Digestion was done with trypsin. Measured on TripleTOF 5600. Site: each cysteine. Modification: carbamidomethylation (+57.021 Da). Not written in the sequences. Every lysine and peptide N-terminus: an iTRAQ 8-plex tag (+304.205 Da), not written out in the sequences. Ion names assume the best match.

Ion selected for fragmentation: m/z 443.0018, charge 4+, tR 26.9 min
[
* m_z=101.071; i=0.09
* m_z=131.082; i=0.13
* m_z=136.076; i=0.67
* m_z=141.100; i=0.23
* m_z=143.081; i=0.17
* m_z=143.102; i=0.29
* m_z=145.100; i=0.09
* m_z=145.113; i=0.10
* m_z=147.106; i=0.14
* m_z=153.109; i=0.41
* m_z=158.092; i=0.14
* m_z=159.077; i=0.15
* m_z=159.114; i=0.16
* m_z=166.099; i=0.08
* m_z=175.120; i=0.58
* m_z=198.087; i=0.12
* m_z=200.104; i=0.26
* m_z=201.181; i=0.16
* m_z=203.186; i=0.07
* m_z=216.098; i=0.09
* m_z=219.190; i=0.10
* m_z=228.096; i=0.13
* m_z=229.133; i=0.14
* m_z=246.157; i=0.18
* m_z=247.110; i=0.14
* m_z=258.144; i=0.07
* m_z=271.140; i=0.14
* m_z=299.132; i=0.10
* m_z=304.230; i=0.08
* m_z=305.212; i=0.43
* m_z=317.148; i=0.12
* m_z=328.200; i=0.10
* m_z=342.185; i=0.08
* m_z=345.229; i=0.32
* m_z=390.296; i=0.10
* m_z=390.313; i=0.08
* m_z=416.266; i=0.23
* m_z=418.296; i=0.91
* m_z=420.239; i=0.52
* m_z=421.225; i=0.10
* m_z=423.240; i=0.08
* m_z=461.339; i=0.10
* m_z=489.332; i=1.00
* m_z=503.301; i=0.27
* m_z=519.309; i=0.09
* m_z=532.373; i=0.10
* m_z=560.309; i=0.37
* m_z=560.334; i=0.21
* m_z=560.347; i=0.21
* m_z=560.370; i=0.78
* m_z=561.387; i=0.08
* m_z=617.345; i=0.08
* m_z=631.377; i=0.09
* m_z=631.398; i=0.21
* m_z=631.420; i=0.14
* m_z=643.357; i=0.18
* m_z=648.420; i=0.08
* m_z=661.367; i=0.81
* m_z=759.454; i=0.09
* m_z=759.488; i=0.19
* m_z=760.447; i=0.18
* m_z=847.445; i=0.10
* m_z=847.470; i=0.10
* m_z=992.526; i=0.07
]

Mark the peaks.
y1 +R (175.12); y2 +A (246.16); y3 +V (345.23); y4 +A (416.27); y5 +S (503.30); y6 +G (560.31); y7 +T (661.37); y9 +SV (847.47); b1 +I (418.30); b2 +A (489.33); b3 +A (560.37); b4 +A (631.40); b5 +Q (759.45); y1-NH3 (158.09); y2-NH3 (229.13); y3-NH3 (328.20); y7-H2O (643.36); b7-NH3 (992.53); a1 (390.30); a2 (461.34); a3 (532.37); internal-TG-CO (131.08); internal-AA (143.08); internal-TG (159.08); internal-GSA-H2O (198.09); internal-AQ (200.10); internal-GSA (216.10); internal-VTG (258.14); internal-AAQ (271.14); internal-TGSA (317.15); imm. Q (101.07); imm. Y (136.08); cleaved tag (305.21)

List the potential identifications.
1. IAAAQYSVTGSAVAR (prob. 0.99)

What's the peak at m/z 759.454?
The ion at m/z 759.454 is b5, corresponding to the first 5 residues (IAAAQ), charge 1+.

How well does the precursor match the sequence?
The error is -0.3 ppm relative to the theoretical m/z of 443.0019.

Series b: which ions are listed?
b1, b2, b3, b4 and b5.